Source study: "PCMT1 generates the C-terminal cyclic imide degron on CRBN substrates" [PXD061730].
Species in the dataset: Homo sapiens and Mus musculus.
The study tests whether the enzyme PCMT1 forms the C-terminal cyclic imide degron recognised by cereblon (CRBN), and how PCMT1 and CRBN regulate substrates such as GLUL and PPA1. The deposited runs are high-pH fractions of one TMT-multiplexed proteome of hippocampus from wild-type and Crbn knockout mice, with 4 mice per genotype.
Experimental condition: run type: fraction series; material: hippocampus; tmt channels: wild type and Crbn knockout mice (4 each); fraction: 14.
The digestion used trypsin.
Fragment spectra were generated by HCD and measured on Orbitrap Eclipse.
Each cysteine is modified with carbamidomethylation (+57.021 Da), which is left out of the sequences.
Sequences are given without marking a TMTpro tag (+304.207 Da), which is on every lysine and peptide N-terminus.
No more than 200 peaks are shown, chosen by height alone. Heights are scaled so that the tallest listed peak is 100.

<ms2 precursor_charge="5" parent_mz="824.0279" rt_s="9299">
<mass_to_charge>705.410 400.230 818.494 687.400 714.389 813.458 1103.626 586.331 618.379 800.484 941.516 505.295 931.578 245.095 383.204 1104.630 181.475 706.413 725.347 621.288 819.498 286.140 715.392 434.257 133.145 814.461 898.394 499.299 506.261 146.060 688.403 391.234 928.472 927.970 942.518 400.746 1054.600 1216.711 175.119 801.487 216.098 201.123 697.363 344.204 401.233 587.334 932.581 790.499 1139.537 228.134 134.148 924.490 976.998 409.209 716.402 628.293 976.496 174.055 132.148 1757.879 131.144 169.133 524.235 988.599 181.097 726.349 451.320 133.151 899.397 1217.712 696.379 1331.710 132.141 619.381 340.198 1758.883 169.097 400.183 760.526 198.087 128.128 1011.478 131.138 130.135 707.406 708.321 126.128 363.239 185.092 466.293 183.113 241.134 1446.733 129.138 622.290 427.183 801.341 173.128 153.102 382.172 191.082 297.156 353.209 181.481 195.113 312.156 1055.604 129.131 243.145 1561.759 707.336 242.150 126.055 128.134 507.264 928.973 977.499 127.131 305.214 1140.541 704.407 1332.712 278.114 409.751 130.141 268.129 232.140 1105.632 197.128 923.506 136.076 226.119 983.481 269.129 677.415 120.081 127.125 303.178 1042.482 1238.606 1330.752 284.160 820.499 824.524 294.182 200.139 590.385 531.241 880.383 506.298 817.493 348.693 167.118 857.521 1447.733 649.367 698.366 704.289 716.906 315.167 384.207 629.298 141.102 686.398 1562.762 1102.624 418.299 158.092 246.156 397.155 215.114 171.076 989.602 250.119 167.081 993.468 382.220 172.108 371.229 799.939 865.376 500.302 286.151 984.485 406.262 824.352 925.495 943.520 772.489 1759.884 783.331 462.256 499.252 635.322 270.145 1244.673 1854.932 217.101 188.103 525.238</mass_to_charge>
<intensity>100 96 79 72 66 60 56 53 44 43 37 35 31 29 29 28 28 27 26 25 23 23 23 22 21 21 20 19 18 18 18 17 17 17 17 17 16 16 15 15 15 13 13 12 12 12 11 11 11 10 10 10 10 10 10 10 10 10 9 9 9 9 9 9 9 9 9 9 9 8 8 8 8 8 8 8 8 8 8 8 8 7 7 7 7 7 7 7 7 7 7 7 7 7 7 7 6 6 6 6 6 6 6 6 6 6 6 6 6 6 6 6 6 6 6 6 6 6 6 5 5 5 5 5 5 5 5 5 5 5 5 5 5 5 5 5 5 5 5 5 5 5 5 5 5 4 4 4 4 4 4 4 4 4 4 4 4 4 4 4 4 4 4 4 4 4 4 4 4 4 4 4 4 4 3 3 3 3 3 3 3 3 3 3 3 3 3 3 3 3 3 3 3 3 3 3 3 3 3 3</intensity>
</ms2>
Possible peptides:
1) EALSIIGDINTTTVSTPM(ox)PPPVDDSW(kyn)LQVQSVPAGR (favoured, 75%)
2) EALSIIGDINTTTVSTP(ox)MPPPVDDSW(kyn)LQVQSVPAGR (outside chance, 10%)
3) none of these (outside chance, 15%)
Observed mass: 4115.103 Da
Assigned peaks for the leading candidate:
m/z 126.128: reporter ion
m/z 127.125: reporter ion
m/z 127.131: reporter ion
m/z 128.128: reporter ion
m/z 128.134: reporter ion
m/z 129.131: reporter ion
m/z 129.138: reporter ion
m/z 130.135: reporter ion
m/z 130.141: reporter ion
m/z 131.138: reporter ion
m/z 131.144: reporter ion
m/z 132.141: reporter ion
m/z 132.148: reporter ion
m/z 133.145: reporter ion
m/z 133.151: reporter ion
m/z 134.148: reporter ion
m/z 141.102: int PA-CO
m/z 158.092: y1-NH3
m/z 167.118: int PP-CO
m/z 169.097: int PA
m/z 169.133: int PV-CO
m/z 173.128: int LS-CO
m/z 175.119: y1
m/z 183.113: int LS-H2O
m/z 188.103: int NT-CO
m/z 195.113: int PP
m/z 197.128: int PV
m/z 198.087: int NT-H2O
m/z 200.139: int IN-CO
m/z 201.123: int LS
m/z 215.114: y2-NH3
m/z 216.098: int NT
m/z 217.101: int PM(ox)-CO
m/z 226.119: int PAG
m/z 228.134: int IN
m/z 232.140: y2
m/z 242.150: int LQ
m/z 245.095: int PM(ox)
m/z 250.119: int SW(kyn)-CO
m/z 278.114: int SW(kyn)
m/z 284.160: int SVP
m/z 286.140: int IGD
m/z 286.151: y3-NH3
m/z 294.182: int PPV
m/z 297.156: int VQS-H2O
m/z 303.178: y3
m/z 305.214: intact tag
m/z 312.156: int PVD
m/z 315.167: int VQS
m/z 348.693: y7-H2O^2
m/z 371.229: int SIIG
m/z 382.220: y4-H2O
m/z 383.204: y4-NH3
m/z 384.207: y4-NH3 13C
m/z 391.234: int PPPV
m/z 400.183: int GDIN
m/z 400.230: y4
m/z 401.233: y4 13C
m/z 406.262: a1
m/z 409.209: int PPVD
m/z 427.183: int PVDD
m/z 434.257: b1
m/z 462.256: y9-H2O^2
m/z 499.299: y5
m/z 500.302: y5 13C
m/z 505.295: b2
m/z 506.261: int PPPVD
m/z 506.298: b2 13C
m/z 507.264: int PPPVD 13C
m/z 524.235: int PPVDD
m/z 525.238: int PPVDD 13C
m/z 586.331: y6
m/z 587.334: y6 13C
m/z 590.385: a3
m/z 618.379: b3
m/z 619.381: b3 13C
m/z 621.288: int PPPVDD
m/z 622.290: int PPPVDD 13C
m/z 635.322: int PM(ox)PPPV
m/z 677.415: a4
m/z 687.400: b4-H2O
m/z 688.403: b4-H2O 13C
m/z 696.379: y7-H2O
m/z 697.363: y7-NH3
m/z 698.366: y7-NH3 13C
m/z 704.289: int PVDDSW(kyn)
m/z 705.410: b4
m/z 706.413: b4 13C
m/z 714.389: y7
m/z 715.392: y7 13C
m/z 716.402: y7 13C2
m/z 790.499: a5
m/z 800.484: b5-H2O
m/z 801.487: b5-H2O 13C
m/z 813.458: y8
m/z 814.461: y8 13C
m/z 818.494: b5
m/z 819.498: b5 13C
m/z 820.499: b5 13C2
m/z 923.506: y9-H2O
m/z 924.490: y9-NH3
m/z 925.495: y9-NH3 13C
m/z 927.970: y17^2
m/z 928.472: y17^2 13C
m/z 928.973: y17^2 13C2
m/z 931.578: b6
m/z 932.581: b6 13C
m/z 941.516: y9
m/z 942.518: y9 13C
m/z 943.520: y9 13C2
m/z 976.496: y18^2
m/z 976.998: y18^2 13C
m/z 977.499: y18^2 13C2
m/z 988.599: b7
m/z 989.602: b7 13C
m/z 1054.600: y10
m/z 1055.604: y10 13C
m/z 1103.626: b8
m/z 1104.630: b8 13C
m/z 1105.632: b8 13C2
m/z 1216.711: b9
m/z 1217.712: b9 13C
m/z 1244.673: y11
m/z 1330.752: b10
m/z 1331.710: y12
m/z 1332.712: y12 13C
m/z 1446.733: y13
m/z 1447.733: y13 13C
m/z 1561.759: y14
m/z 1562.762: y14 13C
m/z 1757.879: y16
m/z 1758.883: y16 13C
m/z 1759.884: y16 13C2
m/z 1854.932: y17